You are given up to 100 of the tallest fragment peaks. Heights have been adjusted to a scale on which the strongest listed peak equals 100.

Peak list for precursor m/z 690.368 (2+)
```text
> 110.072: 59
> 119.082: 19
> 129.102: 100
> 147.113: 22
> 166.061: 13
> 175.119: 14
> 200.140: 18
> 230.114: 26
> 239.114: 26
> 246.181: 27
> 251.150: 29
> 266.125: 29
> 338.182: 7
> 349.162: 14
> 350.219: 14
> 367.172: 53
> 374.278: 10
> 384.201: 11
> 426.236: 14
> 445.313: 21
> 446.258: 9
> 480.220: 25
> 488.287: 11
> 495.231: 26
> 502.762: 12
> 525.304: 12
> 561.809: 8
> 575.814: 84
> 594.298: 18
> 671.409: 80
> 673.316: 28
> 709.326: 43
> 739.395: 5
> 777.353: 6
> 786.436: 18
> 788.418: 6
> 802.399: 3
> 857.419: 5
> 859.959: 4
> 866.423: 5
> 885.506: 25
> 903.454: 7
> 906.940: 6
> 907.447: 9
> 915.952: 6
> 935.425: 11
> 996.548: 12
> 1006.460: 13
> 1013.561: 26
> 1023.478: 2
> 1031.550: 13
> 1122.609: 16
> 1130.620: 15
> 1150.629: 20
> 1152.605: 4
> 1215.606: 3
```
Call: TQHQVDPEAKVK
Conf.: 99%
Competing matches: none
Modified residues: none | Calculated monoisotopic mass: 1378.7205 Da | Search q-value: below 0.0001 | Protein match: RING-type E3 ubiquitin-protein ligase PPIL2 (Ppil2, Q9D787) | Residues: 452-463 | Species: Mus musculus | Order taken from the database: T1-Q2, P7-E8
Ion assignments: 110.072 is immonium H, 129.102 is y1-H2O, 147.113 is y1, 200.140 is int. AK, 230.114 is b2, 246.181 is y2, 266.125 is int. QH, 349.162 is b3-H2O, 367.172 is b3, 374.278 is y3, 426.236 is int. PEAK, 445.313 is y4, 480.220 is int. HQVD, 495.231 is b4, 525.304 is int. PEAKV, 575.814 is y10++, 594.298 is b5, 671.409 is y6, 709.326 is b6, 786.436 is y7, 885.506 is y8, 935.425 is b8, 1006.460 is b9, 1013.561 is y9, 1150.629 is y10, 1215.606 is b11-H2O

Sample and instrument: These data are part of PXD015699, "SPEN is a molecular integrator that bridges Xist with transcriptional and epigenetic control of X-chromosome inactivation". Origin (species): Mus musculus. Sample details: material: nuclear extract; extract: GFP-trap immunoprecipitate. Cleaved with trypsin. Fragmentation was carried out by HCD, with Q Exactive HF-X as the instrument.